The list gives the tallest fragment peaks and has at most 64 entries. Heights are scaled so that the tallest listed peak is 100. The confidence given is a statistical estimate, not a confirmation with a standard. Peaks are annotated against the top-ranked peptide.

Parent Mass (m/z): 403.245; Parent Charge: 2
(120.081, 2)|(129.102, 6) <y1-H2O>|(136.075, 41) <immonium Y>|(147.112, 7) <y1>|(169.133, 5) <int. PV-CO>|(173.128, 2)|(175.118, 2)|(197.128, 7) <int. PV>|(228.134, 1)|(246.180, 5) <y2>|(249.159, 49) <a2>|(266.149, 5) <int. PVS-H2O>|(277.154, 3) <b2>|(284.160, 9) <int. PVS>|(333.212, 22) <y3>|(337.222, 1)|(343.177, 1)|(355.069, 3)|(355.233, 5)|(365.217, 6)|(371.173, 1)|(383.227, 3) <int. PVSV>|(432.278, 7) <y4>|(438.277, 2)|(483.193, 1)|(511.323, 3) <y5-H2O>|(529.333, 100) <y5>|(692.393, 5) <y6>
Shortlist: {"LYPVSVK": 0.99}
Modifications: none | Elemental formula: C39H64N8O10 | Calculated monoisotopic mass: 804.4745 Da | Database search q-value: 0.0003 | Stretches of unproven order: none

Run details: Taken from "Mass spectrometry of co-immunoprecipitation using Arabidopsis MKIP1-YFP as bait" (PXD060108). organism=Arabidopsis thaliana. Sample details: strain: Col-0; extract: anti-YFP co-immunoprecipitate. The proteins underwent trypsin digestion. The experiment used Q Exactive as its mass spectrometer. Peaks come from MaxQuant's processed lists, in which most multiply charged fragments are given as 1+.